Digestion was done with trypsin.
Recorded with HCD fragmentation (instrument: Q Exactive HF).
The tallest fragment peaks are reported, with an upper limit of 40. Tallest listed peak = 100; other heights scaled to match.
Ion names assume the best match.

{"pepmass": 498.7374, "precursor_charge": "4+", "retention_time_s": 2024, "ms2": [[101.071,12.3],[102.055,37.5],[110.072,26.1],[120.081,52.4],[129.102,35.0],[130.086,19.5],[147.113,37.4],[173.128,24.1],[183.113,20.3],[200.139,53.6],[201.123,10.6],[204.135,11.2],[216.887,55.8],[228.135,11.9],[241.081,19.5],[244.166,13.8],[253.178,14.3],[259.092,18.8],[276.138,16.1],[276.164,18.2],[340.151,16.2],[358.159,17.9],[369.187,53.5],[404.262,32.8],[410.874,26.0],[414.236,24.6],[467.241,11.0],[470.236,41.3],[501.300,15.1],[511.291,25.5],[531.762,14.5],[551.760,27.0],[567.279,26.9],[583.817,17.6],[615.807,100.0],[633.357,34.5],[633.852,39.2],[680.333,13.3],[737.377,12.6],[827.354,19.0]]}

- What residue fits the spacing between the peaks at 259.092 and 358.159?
  The gap amounts to 99.067; the matching residue is valine (V) at residue mass 99.068.

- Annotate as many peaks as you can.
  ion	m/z
y1 +K	147.11
y3 +TR	404.26
y7^2+	467.24
y8^2+ +E	531.76
y9^2+ +A	567.28
y10^2+ +P	615.81
y10^3+	410.87
y11^2+ +E	680.33
b2 +EE	259.09
b3 +V	358.16
y1-18	129.10
y1-17	130.09
b2-18	241.08
b3-18	340.15
a1	102.06
imm(Q)	101.07
imm(F)	120.08

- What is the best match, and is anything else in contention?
  EEVFQEPAEEERDTRK
ID confidence: secure
Other contenders: none in contention

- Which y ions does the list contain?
  y1, y3, y7, y8, y9, y10 and y11.

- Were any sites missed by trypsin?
  Total missed: 2 (after R12 and R15).

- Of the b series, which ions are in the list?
  b2 and b3.

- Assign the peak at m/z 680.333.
  m/z 680.333 is due to y11^2+, that is, the last 11 residues (EPAEEERDTRK), charge 2+.